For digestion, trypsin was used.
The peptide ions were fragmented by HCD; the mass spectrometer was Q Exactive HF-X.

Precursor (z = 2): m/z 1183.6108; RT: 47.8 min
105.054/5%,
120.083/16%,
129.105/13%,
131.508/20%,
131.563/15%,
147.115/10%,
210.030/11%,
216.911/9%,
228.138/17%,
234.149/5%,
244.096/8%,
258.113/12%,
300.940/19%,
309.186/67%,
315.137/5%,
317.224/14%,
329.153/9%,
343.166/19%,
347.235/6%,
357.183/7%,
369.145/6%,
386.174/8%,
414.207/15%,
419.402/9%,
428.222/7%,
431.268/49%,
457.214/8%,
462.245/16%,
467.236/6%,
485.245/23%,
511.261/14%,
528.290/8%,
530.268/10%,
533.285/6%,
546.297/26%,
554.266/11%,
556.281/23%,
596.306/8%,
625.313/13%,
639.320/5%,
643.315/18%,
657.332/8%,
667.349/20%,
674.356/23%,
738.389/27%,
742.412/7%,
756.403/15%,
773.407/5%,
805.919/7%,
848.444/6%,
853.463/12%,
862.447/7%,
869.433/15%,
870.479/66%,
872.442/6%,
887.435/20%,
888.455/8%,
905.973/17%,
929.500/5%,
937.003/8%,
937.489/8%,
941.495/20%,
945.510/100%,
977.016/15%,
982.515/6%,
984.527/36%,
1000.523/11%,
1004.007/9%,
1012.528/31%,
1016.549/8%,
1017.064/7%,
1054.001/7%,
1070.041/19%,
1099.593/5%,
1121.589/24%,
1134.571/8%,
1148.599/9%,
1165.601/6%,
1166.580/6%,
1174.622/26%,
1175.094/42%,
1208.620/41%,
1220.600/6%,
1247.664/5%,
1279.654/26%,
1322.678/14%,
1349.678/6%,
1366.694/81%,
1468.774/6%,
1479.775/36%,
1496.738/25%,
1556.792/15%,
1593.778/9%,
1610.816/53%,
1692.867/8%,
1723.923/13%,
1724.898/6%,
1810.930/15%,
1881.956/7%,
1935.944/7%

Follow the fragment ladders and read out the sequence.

A neutral mass of 2365.207 Da follows from the precursor at m/z 1183.6108 with charge 2+.

The y ladder begins at 19.018 (water plus a proton) and is read from the C-terminus:
y1 147.115: +128.097 = K
y3 317.224: +170.109 = perhaps A + V, or G + L/I (order unknown)
y4 431.268: +114.044 = N
y5 546.297: +115.029 = D
y6 674.356: +128.059 = Q
y8 870.479: +196.123 = perhaps P + V (order unknown)
y9 984.527: +114.048 = N
y10 1121.589: +137.062 = H
y11 1208.620: +87.031 = S
y12 1279.654: +71.034 = A
y13 1366.694: +87.040 = S
y14 1479.775: +113.081 = L/I
y15 1610.816: +131.041 = M
y17 1810.930: +200.114 = perhaps L/I + S, or T + V (order unknown)
y18 1881.956: +71.026 = A
Last y ion to MH+: 484.26 = residues left unassigned

b ladder as read from the N-terminus, with a proton (1.007) as the base:
b2 228.138: +227.131 = perhaps A + R, or L/I + N, or Q + V (order unknown)
b3 343.166: +115.028 = D
b4 414.207: +71.041 = A
b5 485.245: +71.038 = A
b6 556.281: +71.036 = A
b7 643.315: +87.034 = S
b8 756.403: +113.088 = L/I
b9 887.435: +131.032 = M
b10 1000.523: +113.088 = L/I
b ion 1496.738: +496.215 = residues left unassigned
b ion 1593.778: +97.040 = P
b ion 1935.944: +342.166 = perhaps R + W (order unknown)

The complement of y 674.356 lies 99.09 from b 1593.778: V

That gives <227.131>DAAASLMLSASHNPVQDN<170.109>K; these steps do not settle the rest. L stands for leucine or isoleucine, which have the same mass.

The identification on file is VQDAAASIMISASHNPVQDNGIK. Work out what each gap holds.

- VQ: calculated 227.127, observed 227.131
- GI: calculated 170.106, observed 170.109
Total: 2365.170 Da calculated, 2365.207 Da from the precursor.

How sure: 0.99
Identified fragments: 1366.694 y13, 870.479 y8, 1610.816 y15, 431.268 y4, 1175.094 p-NH3++, 1208.620 y11, 984.527 y9, 1479.775 y14, 1012.528 y20++, 738.389 b8-H2O, 1279.654 y12, 546.297 y5, 1174.622 p-H2O++, 1496.738 b15, 1121.589 y10, 674.356 y6, 485.245 b5, 556.281 b6, 887.435 b9, 941.495 y18++, 343.166 b3, 1070.041 y21++, 643.315 b7, 905.973 y17++, 228.138 b2, 869.433 b9-H2O, 756.403 b8, 1810.930 y17, 977.016 y19++, 414.207 b4, 317.224 y3, 625.313 b7-H2O, 1723.923 y16, 129.105 y1-H2O, 258.113 int(DAA), 853.463 y8-NH3, 1000.523 b10, 554.266 int(PVQDN), 147.115 y1, 1593.778 b16, 1004.007 y20-NH3++, 329.153 int(DAAA), 244.096 int(QD), 1692.867 b17, 657.332 y6-NH3, 386.174 int(QDAA), 457.214 int(VQDN), 528.290 y5-H2O, 596.306 y11-NH3++, 805.919 y15++, 862.447 y16++, 1054.001 b21++, 1881.956 y18, 1935.944 b19, 467.236 b5-H2O, 1349.678 y13-NH3, 982.515 b10-H2O, 315.137 int(QDA)